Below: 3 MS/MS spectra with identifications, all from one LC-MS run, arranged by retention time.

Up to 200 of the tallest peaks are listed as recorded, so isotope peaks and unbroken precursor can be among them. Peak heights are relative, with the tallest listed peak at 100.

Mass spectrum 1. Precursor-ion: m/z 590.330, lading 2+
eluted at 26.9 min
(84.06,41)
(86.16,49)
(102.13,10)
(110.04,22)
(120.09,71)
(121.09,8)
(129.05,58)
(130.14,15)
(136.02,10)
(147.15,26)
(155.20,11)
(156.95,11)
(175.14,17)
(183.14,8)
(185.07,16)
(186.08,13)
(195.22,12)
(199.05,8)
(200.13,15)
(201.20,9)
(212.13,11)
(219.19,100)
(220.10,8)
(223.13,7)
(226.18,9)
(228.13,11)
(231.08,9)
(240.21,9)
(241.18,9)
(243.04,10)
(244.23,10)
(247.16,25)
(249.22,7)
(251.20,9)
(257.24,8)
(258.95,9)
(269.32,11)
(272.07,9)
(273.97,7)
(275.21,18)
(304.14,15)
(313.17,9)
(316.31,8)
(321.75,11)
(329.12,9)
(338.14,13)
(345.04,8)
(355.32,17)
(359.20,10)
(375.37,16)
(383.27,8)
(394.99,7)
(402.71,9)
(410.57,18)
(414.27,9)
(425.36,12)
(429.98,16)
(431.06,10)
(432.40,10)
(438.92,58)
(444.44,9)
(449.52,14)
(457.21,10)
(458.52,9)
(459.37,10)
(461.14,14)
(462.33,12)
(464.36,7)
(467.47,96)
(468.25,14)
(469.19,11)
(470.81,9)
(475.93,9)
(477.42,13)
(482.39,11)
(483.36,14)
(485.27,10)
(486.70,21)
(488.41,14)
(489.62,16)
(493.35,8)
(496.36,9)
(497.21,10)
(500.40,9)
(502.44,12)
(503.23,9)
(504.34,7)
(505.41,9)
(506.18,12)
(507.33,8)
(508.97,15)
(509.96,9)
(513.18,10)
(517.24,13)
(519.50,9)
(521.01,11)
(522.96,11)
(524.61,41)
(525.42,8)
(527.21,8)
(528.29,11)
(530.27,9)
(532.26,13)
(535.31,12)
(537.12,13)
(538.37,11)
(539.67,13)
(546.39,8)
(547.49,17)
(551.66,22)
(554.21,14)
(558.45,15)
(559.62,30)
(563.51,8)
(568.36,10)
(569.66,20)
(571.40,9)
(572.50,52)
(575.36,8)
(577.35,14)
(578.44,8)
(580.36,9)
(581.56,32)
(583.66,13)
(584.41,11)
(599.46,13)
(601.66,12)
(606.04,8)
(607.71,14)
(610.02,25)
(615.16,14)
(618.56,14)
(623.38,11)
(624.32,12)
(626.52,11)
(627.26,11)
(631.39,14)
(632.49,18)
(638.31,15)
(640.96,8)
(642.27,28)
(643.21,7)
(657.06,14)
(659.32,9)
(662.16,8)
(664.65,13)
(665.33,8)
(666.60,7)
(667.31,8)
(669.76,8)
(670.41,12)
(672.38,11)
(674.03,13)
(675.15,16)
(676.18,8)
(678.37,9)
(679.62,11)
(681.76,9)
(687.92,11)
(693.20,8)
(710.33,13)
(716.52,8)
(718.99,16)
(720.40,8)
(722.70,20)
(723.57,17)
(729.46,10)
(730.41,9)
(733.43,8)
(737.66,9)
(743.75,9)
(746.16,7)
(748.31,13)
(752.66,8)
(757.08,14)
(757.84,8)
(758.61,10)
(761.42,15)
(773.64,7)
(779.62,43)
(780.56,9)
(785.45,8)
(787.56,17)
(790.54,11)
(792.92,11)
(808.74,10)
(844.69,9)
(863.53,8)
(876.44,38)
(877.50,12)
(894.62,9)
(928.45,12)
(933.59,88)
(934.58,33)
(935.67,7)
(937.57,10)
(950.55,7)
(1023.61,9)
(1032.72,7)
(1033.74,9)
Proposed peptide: FVGPGGYNLKK, probability 0.99
Molecular formula: C56H86N14O14 | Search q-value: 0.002
Annotation: {"219.19": "a2", "467.47": "y9²⁺", "933.59": "y9", "129.05": "y1-H2O", "438.92": "y8²⁺", "86.16": "L/I immonium", "779.62": "y7", "876.44": "y8", "934.58": "y9 iso1", "581.56": "prec-H2O²⁺", "147.15": "y1", "247.16": "b2", "275.21": "y2", "304.14": "b3", "502.44": "y4", "877.50": "y8 iso1", "136.02": "Y immonium", "780.56": "y7 iso1", "1033.74": "b10", "678.37": "b7", "383.27": "b4-H2O", "665.33": "y5", "257.24": "y2-H2O", "1032.72": "y10"}

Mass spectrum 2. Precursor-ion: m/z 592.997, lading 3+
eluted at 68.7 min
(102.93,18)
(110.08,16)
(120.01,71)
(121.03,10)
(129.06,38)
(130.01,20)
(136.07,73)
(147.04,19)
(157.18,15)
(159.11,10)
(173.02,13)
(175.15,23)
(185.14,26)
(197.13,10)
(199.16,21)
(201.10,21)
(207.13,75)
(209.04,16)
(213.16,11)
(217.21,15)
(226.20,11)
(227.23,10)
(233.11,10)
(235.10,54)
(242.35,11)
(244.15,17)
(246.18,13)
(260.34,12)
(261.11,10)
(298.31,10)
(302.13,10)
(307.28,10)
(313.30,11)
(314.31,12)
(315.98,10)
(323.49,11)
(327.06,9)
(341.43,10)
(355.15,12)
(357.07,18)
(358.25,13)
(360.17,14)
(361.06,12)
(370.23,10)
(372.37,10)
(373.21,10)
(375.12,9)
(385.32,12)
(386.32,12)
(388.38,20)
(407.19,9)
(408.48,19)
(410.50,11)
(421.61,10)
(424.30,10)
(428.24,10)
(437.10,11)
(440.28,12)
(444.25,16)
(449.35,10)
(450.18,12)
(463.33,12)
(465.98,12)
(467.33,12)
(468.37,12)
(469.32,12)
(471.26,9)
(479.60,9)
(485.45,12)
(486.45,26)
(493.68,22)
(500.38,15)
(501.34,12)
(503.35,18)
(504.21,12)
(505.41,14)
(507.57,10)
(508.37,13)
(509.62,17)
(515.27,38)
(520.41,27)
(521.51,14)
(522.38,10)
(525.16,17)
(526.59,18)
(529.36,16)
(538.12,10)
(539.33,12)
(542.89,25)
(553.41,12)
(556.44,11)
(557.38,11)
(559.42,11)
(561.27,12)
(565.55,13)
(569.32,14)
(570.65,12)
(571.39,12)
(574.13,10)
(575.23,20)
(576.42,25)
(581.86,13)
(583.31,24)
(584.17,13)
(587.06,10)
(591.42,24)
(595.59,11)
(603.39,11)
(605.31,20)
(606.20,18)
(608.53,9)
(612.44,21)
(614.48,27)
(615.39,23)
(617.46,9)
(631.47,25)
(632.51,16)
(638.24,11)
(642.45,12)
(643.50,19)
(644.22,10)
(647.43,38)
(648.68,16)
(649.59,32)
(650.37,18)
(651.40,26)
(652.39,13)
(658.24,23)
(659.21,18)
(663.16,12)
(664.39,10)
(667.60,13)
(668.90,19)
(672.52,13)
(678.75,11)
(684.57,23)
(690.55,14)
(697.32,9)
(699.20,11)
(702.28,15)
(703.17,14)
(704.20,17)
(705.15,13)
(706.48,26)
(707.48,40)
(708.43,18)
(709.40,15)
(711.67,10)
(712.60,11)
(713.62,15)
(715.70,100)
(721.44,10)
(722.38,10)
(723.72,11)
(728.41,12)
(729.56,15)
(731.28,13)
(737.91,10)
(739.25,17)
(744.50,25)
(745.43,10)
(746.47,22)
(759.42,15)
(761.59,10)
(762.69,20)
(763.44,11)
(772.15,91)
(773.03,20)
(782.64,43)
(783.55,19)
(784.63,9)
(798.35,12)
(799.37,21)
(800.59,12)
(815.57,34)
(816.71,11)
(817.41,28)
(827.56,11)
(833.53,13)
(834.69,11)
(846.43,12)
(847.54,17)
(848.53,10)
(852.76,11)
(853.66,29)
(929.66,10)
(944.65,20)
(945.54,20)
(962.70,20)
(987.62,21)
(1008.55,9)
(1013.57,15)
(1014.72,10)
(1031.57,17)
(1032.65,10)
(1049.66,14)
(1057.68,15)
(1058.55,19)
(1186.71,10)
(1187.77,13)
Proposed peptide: AYIDKEIEALQDKIK, probability 0.99
Molecular formula: C80H133N19O26 | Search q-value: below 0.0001
Annotation: {"715.70": "y12²⁺", "772.15": "y13²⁺", "207.13": "a2", "136.07": "Y immonium", "235.10": "b2", "129.06": "y1-H2O", "515.27": "y13³⁺", "815.57": "y7", "853.66": "y14²⁺", "631.47": "y5", "744.50": "y6", "388.38": "y3", "944.65": "y8", "147.04": "y1", "408.48": "y7²⁺ or b7-H2O²⁺", "503.35": "y4", "1057.68": "y9", "833.53": "b7", "260.34": "y2", "463.33": "b4", "816.71": "y7 iso1", "745.43": "y6 iso1", "1186.71": "y10"}

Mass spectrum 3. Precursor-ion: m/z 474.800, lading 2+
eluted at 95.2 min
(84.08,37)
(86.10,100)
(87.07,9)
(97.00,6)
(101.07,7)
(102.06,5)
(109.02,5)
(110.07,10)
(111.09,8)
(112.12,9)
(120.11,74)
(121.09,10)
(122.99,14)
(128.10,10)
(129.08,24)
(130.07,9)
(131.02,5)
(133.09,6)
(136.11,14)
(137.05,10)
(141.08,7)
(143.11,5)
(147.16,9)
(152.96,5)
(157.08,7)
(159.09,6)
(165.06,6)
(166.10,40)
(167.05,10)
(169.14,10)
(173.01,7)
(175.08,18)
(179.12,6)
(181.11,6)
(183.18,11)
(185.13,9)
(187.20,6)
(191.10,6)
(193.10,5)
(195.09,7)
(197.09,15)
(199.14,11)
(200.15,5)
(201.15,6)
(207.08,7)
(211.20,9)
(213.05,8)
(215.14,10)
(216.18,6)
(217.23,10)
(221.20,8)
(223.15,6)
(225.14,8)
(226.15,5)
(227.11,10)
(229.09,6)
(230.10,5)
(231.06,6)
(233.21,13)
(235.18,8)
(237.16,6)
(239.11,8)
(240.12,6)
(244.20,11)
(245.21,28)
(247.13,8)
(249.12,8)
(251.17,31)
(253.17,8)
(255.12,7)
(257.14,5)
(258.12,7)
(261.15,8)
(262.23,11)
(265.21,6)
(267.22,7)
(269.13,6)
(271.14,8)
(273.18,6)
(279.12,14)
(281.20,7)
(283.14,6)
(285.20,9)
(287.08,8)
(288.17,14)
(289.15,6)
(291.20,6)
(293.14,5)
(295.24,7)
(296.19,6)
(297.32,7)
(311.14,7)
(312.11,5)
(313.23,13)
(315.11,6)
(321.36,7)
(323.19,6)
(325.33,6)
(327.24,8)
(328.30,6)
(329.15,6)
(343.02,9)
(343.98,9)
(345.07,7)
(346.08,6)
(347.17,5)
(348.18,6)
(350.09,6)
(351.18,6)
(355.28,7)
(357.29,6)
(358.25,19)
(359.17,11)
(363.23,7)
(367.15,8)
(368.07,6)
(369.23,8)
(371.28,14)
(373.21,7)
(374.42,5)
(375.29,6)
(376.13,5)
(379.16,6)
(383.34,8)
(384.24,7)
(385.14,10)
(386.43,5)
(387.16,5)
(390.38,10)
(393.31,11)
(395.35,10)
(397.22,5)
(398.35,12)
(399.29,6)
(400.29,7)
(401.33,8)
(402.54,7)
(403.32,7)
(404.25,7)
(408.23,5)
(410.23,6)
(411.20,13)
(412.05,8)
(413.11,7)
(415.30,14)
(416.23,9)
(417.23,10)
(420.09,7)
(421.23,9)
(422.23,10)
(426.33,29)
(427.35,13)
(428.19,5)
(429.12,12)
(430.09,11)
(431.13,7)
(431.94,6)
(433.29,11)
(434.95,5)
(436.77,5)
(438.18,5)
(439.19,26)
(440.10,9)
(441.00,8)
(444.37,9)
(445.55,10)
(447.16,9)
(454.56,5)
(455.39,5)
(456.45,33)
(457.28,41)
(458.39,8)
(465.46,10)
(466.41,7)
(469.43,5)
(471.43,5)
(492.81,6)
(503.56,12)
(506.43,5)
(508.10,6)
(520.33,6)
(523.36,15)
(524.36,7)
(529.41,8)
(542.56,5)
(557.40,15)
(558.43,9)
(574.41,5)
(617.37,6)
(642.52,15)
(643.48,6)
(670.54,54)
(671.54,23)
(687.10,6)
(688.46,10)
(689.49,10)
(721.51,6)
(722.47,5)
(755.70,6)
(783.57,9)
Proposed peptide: KALIPFIF, probability 0.99
Molecular formula: C50H77N9O9 | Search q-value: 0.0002
Annotation: {"86.10": "L/I immonium", "120.11": "F immonium", "670.54": "b6", "166.10": "y1", "426.33": "b4 or y3", "671.54": "b6 iso1", "523.36": "y4 or b5", "279.12": "y2", "313.23": "b3", "183.18": "b2-NH3", "783.57": "b7", "285.20": "a3", "295.24": "b3-H2O"}

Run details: The digest was prepared with trypsin. Data acquired on Orbitrap Eclipse. Fragments were measured at unit resolution, so match them within 0.5 m/z.